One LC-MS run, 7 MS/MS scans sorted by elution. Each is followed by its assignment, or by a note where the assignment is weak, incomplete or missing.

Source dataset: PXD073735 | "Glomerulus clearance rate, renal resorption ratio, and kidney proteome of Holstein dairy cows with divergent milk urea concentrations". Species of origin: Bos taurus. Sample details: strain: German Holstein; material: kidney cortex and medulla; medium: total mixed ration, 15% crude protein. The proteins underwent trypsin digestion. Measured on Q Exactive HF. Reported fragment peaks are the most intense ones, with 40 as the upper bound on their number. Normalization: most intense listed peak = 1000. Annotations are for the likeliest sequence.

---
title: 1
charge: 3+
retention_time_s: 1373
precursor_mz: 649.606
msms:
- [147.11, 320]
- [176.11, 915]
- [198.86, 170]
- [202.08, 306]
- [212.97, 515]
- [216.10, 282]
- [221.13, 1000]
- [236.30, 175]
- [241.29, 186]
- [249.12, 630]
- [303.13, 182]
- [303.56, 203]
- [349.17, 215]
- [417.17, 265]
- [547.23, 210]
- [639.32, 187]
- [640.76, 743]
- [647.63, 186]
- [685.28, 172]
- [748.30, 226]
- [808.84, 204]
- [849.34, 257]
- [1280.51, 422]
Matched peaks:
147.11  y1
202.08  NS internal
216.10  TN internal
221.13  a2
249.12  b2
349.17  y3
417.17  TNSN internal
547.23  y5-CH4SO
640.76  y11²⁺
1280.51  y11
Proposed sequence: FTNSNTPSSFNHM(+15.99)DSDK as its M+2 isotope
Match confidence: 0.60
Next best: FTN(+0.98)SNTPSSFNHM(+15.99)DSDK as its M+1 isotope (prob. 0.20)
A deamidated peptide is hard to tell from a heavier isotope of the unmodified one.

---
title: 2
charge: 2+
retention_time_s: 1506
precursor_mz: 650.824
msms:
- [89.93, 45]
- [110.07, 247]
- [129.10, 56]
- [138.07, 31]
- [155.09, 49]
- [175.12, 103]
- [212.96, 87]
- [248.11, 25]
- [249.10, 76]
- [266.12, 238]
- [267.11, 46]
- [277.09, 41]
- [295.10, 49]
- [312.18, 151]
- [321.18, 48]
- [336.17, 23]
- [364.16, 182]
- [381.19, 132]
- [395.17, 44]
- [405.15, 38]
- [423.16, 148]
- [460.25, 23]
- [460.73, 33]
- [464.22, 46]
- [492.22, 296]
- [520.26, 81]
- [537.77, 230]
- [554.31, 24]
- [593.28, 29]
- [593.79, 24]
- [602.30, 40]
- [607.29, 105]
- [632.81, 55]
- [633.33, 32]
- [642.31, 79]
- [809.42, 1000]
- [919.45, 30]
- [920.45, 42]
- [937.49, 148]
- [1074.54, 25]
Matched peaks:
110.07  imm(H)
175.12  y1
249.10  EH-H2O internal
266.12  HQ internal
267.11  EH internal
312.18  y2
336.17  a3
364.16  b3
395.17  EHQ internal
460.25  y8-H2O²⁺
460.73  y8-NH3²⁺
464.22  a4
492.22  b4
537.77  y9²⁺
554.31  y4
602.30  y10²⁺
642.31  precursor-NH3²⁺
809.42  y7
920.45  y8-NH3
937.49  y8
1074.54  y9
Proposed sequence: PEHQPSALEHR
Match confidence: 0.99

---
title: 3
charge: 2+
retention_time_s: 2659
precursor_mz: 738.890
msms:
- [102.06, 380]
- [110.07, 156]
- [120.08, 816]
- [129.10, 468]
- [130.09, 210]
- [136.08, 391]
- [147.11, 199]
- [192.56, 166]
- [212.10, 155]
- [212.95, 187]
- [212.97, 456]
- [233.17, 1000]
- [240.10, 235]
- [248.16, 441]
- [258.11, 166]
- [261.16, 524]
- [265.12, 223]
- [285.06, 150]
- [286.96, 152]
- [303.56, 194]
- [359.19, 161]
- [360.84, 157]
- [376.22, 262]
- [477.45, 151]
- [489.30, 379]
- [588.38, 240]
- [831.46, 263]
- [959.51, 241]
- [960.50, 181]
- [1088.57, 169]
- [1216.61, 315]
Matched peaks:
102.06  imm(E)
120.08  imm(F)
129.10  y1-H2O
130.09  y1-NH3
147.11  y1
233.17  a2
240.10  EQ-H2O internal
248.16  y2
258.11  EQ internal
261.16  b2
359.19  y3-NH3
376.22  y3
489.30  y4
588.38  y5
831.46  y7
959.51  y8
1216.61  y10
Proposed sequence: FLEQQN(+0.98)QVLQTK
Match confidence: 0.70
Next best: FLEQQNQ(+0.98)VLQTK (prob. 0.25)
The peaks do not settle the modification site.

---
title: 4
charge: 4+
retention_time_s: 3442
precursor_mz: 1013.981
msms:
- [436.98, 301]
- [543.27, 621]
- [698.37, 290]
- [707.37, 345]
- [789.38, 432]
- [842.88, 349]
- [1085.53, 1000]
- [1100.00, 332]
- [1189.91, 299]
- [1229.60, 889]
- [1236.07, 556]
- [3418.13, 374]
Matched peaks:
543.27  y10²⁺
789.38  y7
1085.53  y10
1100.00  b19²⁺
1229.60  y12
1236.07  b22²⁺
Proposed sequence: HN(+0.98)RPEPVSPQLSAVM(+15.99)EDMYTNGPAALGSPAQTQGQEAR as its M+1 isotope
Match confidence: 0.30
Next best: HNRPEPVSPQLSAVM(+15.99)EDMYTN(+0.98)GPAALGSPAQTQGQEAR as its M+1 isotope (prob. 0.10); HNRPEPVSPQ(+0.98)LSAVM(+15.99)EDMYTNGPAALGSPAQTQGQEAR as its M+1 isotope (prob. 0.10)

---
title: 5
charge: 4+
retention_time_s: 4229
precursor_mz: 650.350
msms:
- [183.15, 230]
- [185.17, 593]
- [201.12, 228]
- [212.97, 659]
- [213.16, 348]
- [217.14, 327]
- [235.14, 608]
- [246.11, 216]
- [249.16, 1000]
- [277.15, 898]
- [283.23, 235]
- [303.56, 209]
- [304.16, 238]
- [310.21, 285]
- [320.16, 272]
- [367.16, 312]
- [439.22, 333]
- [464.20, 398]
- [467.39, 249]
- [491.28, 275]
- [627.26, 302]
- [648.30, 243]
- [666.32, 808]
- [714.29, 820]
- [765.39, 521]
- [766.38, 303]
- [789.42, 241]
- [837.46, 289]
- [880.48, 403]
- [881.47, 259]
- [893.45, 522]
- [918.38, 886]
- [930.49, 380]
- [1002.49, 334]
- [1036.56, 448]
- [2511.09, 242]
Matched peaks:
249.16  a2
277.15  b2
304.16  y2
491.28  b4
666.32  y5
765.39  y6
893.45  y7
Proposed sequence: IYITLPGVHQVPAESVQVNFTER as its M+1 isotope
Match confidence: 0.90

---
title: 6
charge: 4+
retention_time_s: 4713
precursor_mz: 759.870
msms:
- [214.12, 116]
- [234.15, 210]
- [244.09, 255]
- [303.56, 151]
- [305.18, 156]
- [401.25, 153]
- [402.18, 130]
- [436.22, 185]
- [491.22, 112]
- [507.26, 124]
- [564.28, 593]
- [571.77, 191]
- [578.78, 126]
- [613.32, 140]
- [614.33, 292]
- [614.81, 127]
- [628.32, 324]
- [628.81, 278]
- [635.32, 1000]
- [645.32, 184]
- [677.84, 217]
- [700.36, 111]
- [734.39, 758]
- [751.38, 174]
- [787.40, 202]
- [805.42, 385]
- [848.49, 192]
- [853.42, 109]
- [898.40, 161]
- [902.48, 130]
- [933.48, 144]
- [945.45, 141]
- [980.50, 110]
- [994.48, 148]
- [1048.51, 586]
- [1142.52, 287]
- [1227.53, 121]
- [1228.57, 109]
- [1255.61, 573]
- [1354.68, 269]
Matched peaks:
214.12  NV internal
234.15  y2
244.09  DQ internal
305.18  y3
436.22  y4
507.26  y5
564.28  y6
571.77  b11²⁺
635.32  y7
677.84  b13²⁺
734.39  y8
751.38  b14²⁺
787.40  y9-H2O
805.42  y9
898.40  b9
933.48  y10
994.48  b19²⁺
1048.51  y11
1142.52  b11
1255.61  b12
1354.68  b13
Proposed sequence: VSM(+15.99)ELGGHAPFIVFDSANVDQAVAGAMASK as its M+1 isotope
Match confidence: 0.90
Next best: VSMELGGH(+15.99)APFIVFDSANVDQAVAGAMASK as its M+1 isotope (prob. 0.05)
The peaks do not settle the modification site.

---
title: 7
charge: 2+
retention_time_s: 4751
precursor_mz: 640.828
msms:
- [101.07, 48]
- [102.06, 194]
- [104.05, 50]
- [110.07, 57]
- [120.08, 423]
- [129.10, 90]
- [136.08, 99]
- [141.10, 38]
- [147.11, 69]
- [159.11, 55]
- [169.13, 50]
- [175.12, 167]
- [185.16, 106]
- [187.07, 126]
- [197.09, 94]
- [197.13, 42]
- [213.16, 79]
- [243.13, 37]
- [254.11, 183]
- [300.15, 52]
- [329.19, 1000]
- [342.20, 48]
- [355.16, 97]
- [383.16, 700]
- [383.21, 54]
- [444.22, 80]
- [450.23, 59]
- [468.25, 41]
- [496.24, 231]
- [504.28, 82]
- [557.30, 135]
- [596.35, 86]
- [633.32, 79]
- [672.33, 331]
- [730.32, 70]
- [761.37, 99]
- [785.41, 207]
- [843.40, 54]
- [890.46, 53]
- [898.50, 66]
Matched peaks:
102.06  imm(E)
175.12  y1
187.07  GE internal
197.09  b2
243.13  EL internal
254.11  b3
300.15  GEL internal
329.19  y3
342.20  LLD internal
355.16  a4
383.16  b4
444.22  y4
468.25  a5
496.24  b5
557.30  y5
672.33  y6
785.41  y7
898.50  y8
Proposed sequence: VN(-17.03)GELLDLDPGR
Match confidence: 0.75